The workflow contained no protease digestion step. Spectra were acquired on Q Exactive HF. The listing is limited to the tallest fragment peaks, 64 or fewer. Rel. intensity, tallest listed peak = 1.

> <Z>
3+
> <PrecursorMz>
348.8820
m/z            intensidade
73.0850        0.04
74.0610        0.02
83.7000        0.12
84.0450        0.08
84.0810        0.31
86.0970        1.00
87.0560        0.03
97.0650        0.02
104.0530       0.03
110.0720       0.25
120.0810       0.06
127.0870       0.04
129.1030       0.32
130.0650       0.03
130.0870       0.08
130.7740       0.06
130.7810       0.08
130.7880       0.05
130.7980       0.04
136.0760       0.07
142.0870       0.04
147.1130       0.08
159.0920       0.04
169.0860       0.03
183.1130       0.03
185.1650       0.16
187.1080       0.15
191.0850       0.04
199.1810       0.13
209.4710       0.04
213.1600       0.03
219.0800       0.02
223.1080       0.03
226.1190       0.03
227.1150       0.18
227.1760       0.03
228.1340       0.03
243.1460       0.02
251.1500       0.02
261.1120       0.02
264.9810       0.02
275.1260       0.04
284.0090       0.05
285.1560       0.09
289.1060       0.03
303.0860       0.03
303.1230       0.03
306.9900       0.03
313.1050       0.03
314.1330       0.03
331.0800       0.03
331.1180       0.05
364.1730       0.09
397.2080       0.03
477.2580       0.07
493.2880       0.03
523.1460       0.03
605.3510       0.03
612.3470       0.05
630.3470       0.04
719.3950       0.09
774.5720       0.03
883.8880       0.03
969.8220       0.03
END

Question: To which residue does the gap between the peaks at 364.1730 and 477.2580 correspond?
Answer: Gap of 113.0850 observed, consistent with residue mass 113.0841 for leucine or isoleucine (L/I).

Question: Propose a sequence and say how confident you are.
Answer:
1. VLLNKLHHA (almost certain)

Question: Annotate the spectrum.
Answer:
- imm(K-NH3), 84.08
- imm(L/I), 86.10
- imm(N), 87.06
- imm(H), 110.07
- a2, 185.17
- b2, 213.16
- y2, 227.12
- y3, 364.17
- y4, 477.26
- NKLH internal, 493.29
- y5, 605.35
- y6, 719.40

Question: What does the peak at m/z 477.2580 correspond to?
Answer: You are looking at y4 at m/z 477.2580, which corresponds to the last 4 residues (LHHA), charge 1+.